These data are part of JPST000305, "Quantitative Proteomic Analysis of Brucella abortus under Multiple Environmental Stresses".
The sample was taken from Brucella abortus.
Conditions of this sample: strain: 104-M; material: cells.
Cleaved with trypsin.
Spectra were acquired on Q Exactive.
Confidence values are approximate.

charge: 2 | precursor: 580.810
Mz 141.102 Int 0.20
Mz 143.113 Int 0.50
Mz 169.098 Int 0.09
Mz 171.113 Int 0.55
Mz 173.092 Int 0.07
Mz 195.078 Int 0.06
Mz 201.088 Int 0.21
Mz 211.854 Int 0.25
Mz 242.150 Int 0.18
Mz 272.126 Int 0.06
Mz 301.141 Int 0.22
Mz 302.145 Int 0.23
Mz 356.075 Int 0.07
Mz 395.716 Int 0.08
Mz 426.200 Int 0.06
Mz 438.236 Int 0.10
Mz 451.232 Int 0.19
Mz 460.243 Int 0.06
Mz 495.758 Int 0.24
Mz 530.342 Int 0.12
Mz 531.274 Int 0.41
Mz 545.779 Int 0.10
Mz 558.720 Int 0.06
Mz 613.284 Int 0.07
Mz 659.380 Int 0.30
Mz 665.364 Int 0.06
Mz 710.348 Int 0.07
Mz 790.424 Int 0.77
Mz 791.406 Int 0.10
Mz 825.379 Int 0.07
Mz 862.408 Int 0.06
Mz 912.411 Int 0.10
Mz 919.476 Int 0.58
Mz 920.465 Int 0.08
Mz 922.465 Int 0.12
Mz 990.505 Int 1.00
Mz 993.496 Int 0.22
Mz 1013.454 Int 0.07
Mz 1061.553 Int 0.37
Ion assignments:
* 990.505 = y8
* 790.424 = y6
* 919.476 = y7
* 171.113 = b2
* 531.274 = y9(2+)
* 1061.553 = y9
* 659.380 = y5
* 495.758 = y8(2+)
* 201.088 = int AE
* 451.232 = y7-H2O(2+)
* 242.150 = b3
* 530.342 = y4
* 395.716 = y6(2+)
* 173.092 = int AE-CO
* 460.243 = y7(2+)
* 272.126 = int AAE
Sequence: VAAEMENLRK - 99%
PTMs: none
Calculated monoisotopic mass: 1159.6019 Da
Bond coverage: 6 of 9
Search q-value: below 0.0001
Protein's organism: Brucella abortus
Precursor neutral mass: 1159.605 Da
Residues whose order the peaks leave open: N7-K10
Further peaks fit a co-eluting peptide: QQIEETTSDYDREK (3+, m/z 581.27): y5 710.348, y6 825.379, y7 912.411, y8 1013.454